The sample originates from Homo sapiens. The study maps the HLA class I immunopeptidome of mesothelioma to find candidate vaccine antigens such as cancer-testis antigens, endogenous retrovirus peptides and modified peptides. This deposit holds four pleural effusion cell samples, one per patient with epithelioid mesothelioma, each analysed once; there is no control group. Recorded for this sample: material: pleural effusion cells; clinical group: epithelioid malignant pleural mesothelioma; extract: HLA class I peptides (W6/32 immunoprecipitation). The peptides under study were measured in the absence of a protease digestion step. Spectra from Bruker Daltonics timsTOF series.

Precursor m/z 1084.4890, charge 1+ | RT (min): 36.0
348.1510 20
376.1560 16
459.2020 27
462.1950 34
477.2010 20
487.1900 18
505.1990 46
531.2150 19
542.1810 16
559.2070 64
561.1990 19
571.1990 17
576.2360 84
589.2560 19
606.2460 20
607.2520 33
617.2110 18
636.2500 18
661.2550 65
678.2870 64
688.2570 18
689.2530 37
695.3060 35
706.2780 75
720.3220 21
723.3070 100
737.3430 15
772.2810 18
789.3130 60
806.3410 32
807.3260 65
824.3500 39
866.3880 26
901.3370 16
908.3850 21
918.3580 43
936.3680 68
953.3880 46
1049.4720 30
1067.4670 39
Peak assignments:
737.3430	y6
866.3880	y7 +E
348.1510	b3 +FAE
462.1950	b4 +N
576.2360	b5 +N
723.3070	b6 +F
824.3500	b7 +T
953.3880	b8 +E
720.3220	y6-NH3
559.2070	b5-NH3
706.2780	b6-NH3
806.3410	b7-H2O
807.3260	b7-NH3
936.3680	b8-NH3
695.3060	a6
1067.4670	precursor-NH3
376.1560	int(NNF)
477.2010	int(NNFT)
505.1990	int(ENNF)
Top candidate: FAENNFTEL - firm, 99%
Mods: none
Formula: C49H69N11O17
Calculated mass: 1083.4873 Da
Bonds covered: 7 of 8
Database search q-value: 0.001
Source protein: Transcription factor PU.1 (SPI1, P17947)
Protein positions: 65-73
Measured neutral mass: 1083.482 Da